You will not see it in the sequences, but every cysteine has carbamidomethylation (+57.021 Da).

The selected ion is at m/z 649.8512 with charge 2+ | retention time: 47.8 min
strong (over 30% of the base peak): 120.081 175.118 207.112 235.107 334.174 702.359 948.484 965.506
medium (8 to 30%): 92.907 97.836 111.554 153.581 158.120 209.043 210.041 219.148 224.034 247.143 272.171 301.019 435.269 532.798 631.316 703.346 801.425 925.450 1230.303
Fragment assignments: 175.118 (y1 +R); 272.171 (y2 +P); 532.798 (y8 2+); 235.107 (b2 +SF); 334.174 (b3 +V); 702.359 (y5-NH3); 801.425 (y6-NH3); 207.112 (a2); 219.148 (int. FV-CO); 247.143 (int. FV); 120.081 (F immonium)
Assignment: SFVFVYQRPR
Match probability: 90%
Chemical formula: C62H91N17O14 | Mass error: -4.1 ppm | Intensity explained: 59% | From protein: Molybdopterin molybdenumtransferase (moeA, A0A0K2GGH8) | Location: 178-187 | Protein's organism: Nitrospira moscoviensis | Observed mass: 1297.688 Da

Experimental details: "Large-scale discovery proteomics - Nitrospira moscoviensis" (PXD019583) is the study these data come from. The biological material was derived from Nitrospira moscoviensis. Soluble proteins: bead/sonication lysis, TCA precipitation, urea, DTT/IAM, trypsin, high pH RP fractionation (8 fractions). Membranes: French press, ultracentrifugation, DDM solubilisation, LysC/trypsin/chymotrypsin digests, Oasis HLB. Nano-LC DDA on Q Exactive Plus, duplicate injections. Sample details: run type: fraction series; strain: M-1; genome: NZ_CP011801.1; material: cells; medium: NOB mineral salts medium with nitrite; setting: membrane bioreactor, steady state; extract: soluble protein fraction, high pH reversed-phase fractionated; fraction: high pH fraction 7. Proteolysis: trypsin.